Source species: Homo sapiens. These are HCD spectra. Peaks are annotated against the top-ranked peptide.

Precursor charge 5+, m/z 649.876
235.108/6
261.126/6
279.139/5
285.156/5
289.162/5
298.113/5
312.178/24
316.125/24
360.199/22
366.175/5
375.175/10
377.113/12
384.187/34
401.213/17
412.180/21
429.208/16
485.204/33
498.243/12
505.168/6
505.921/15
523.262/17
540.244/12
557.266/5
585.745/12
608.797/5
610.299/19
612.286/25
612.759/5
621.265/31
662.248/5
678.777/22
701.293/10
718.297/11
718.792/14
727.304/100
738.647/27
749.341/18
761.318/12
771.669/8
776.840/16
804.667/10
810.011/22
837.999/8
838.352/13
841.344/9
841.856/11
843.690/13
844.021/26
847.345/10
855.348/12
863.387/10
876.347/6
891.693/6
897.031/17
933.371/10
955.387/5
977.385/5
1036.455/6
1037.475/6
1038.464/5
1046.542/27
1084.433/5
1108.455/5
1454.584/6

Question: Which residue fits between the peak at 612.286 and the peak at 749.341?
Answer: The gap equals 137.055 and corresponds to histidine (H), which has a residue mass of 137.059.

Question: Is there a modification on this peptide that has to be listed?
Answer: Yes, the following: carbamidomethylation on C7, carbamidomethylation on C13 and carbamidomethylation on C20.

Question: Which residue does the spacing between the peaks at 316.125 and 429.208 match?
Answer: That is a gap of 113.083, so it matches leucine or isoleucine (L/I) (residue mass 113.084).

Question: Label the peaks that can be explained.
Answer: y2 312.178; y4 498.243; y5 612.286; y6 749.341; y6++ 375.175; y7 863.387; y9++ 585.745; y10++ 621.265; y11++ 678.777; y12++ 727.304; y12+++ 485.204; y13++ 776.840; y18+++ 738.647; y19+++ 771.669; y20+++ 810.011; y21+++ 843.690; y22+++ 897.031; b4 316.125; b5 429.208; b6 557.266; b9 933.371; b15++ 847.345; y6-H2O++ 366.175; y10-NH3++ 612.759; y12-H2O++ 718.297; y12-NH3++ 718.792; b4-H2O 298.113; b5-NH3 412.180; b6-NH3 540.244; a5 401.213; internal-NGI 285.156; internal-C(cam)TD 377.113; internal-QC(cam)TD 505.168; y21+++ iso1 844.021

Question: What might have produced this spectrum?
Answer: SGNGIQC(cam)TDVDEC(cam)KEVPDAC(cam)FNHNGEHR
Assignment confidence: secure

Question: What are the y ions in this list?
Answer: y2, y4, y5, y6, y7, y9, y10, y11, y12, y13, y18, y19, y20, y21 and y22.

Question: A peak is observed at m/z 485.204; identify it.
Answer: The ion y12+++ accounts for m/z 485.204: the last 12 residues (PDACFNHNGEHR), charge 3+.

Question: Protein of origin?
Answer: Thrombospondin-1 (THBS1, P07996), residues 580 to 607.

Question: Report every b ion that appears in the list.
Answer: b4, b5, b6, b9 and b15.